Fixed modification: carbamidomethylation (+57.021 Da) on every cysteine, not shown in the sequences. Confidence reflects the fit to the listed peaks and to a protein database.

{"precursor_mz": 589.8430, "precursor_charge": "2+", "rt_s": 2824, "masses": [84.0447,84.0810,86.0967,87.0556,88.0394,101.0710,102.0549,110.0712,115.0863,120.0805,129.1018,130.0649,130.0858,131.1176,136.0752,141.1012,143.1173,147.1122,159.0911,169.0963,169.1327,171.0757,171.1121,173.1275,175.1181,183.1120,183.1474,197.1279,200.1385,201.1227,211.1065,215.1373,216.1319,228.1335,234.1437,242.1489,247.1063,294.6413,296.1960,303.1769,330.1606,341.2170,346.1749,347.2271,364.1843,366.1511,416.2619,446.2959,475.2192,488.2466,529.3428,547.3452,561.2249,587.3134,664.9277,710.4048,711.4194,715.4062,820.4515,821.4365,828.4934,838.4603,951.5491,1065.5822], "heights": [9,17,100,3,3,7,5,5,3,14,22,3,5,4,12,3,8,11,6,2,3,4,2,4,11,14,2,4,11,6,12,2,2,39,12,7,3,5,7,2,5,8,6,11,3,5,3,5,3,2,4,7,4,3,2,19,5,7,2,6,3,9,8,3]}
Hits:
  LNLQYTVLSK	0.99
Precursor mass error: +0.7 ppm; Matched intensity: 72%; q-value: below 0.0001; Protein's organism: Phaeodactylum tricornutum; Precursor neutral mass: 1177.671 Da; Order not fixed by the main ion series: none
What each peak is: imm L/I at 86.10, b2 at 228.13, y1-18 at 129.10, y6 at 710.40, imm K-17 at 84.08, int. TV-18 at 183.11, imm Y at 136.08, b2-17 at 211.11, y2 at 234.14, y3 at 347.23, y1 at 147.11, a2 at 200.14, imm Q-17 at 84.04, y7 at 838.46, b3 at 341.22, y8 at 951.55, imm Q at 101.07, y5 at 547.35, int. LQ at 242.15, int. YTV-18 at 346.17, int. TV at 201.12, y7-17 at 821.44, y1-17 at 130.09, y4 at 446.30, int. TV-28 at 173.13, y9 at 1065.58, imm N at 87.06, int. YTV at 364.18, y7-18 at 820.45, y2-18 at 216.13

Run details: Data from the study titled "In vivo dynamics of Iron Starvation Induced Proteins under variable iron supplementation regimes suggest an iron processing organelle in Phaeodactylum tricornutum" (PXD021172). Species of origin: Phaeodactylum tricornutum. Experimental condition: material: cells. Digestion: trypsin. Mass spectrometer used: Q Exactive Plus.